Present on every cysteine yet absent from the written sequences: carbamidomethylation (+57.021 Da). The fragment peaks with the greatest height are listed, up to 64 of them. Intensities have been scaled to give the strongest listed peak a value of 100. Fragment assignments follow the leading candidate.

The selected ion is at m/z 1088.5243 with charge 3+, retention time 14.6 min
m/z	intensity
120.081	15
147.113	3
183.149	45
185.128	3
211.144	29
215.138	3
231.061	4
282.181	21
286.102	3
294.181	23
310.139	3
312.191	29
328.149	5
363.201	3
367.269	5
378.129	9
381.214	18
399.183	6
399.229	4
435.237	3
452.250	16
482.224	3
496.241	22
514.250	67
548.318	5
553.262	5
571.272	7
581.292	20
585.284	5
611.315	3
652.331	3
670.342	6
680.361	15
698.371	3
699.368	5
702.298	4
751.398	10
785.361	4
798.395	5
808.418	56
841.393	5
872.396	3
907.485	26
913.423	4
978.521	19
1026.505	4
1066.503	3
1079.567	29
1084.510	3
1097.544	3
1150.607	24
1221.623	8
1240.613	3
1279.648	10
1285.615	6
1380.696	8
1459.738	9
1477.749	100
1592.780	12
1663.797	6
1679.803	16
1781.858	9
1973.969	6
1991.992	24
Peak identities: 120.081 is immonium F | 147.113 is y1 | 231.061 is b2 | 294.181 is y2 | 378.129 is b3 | 1221.623 is y10-CH4SO | 1285.615 is y10 | 1663.797 is y14-CH4SO
Possible identities:
- DDFLGQVDVPLSHLPTEDPTM[Oxidation]ERPYTFK (weak)
Observed mass: 3262.551 Da

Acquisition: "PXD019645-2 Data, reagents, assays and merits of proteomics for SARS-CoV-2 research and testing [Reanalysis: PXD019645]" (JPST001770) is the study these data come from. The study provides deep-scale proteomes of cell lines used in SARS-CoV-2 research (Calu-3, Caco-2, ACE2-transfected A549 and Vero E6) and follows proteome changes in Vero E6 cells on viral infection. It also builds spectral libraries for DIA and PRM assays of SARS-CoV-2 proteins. Cell line proteomes, deep-scale with peptide fractionation; LC-MS/MS on an Orbitrap Fusion Lumos; reanalysed with MaxQuant. Proteolysis: trypsin. Measurements were performed with Orbitrap Fusion Lumos as the instrument.